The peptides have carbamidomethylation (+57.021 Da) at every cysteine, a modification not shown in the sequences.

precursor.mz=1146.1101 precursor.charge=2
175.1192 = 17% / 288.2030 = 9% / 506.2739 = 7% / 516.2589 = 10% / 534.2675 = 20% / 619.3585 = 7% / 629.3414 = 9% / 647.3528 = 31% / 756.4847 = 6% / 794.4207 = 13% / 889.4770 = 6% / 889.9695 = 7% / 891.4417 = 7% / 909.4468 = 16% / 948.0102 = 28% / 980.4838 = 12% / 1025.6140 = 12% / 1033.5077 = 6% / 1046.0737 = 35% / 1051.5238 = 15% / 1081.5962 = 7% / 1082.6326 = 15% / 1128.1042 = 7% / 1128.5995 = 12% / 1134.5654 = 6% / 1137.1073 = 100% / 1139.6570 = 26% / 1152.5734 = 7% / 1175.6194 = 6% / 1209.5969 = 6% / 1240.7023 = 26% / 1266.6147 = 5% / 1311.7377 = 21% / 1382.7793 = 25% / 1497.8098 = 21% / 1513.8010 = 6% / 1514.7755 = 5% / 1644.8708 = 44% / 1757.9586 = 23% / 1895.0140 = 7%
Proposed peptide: EAPVHLFDAATGGPTANQLILR
Reliability: 99%
Formula: C102H163N29O31
Monoisotopic mass: 2290.2070 Da
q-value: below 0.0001
Order taken from the database: P3-V4, P14-I20
What each peak is: 175.1192 = y1; 288.2030 = y2; 1025.6140 = y9; 1082.6326 = y10; 1139.6570 = y11; 1240.7023 = y12; 1311.7377 = y13; 1382.7793 = y14; 1497.8098 = y15; 1644.8708 = y16; 1757.9586 = y17; 1895.0140 = y18; 948.0102 = y18(2+); 1046.0737 = y20(2+); 1081.5962 = y21(2+); 534.2675 = b5; 647.3528 = b6; 794.4207 = b7; 909.4468 = b8; 980.4838 = b9; 1051.5238 = b10; 1152.5734 = b11; 1209.5969 = b12; 1266.6147 = b13; 516.2589 = b5-H2O; 629.3414 = b6-H2O; 891.4417 = b8-H2O; 1033.5077 = b10-H2O; 1134.5654 = b11-H2O; 506.2739 = a5; 619.3585 = a6; 1137.1073 = prec-H2O(2+)

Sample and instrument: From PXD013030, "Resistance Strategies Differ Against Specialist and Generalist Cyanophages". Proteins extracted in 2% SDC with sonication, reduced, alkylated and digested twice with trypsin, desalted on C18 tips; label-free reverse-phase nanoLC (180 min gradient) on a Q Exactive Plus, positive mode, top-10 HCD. Sample details: organism: Synechococcus; treatment: cyanophage infection. Proteolytic enzyme: trypsin. Method used for fragmentation: HCD.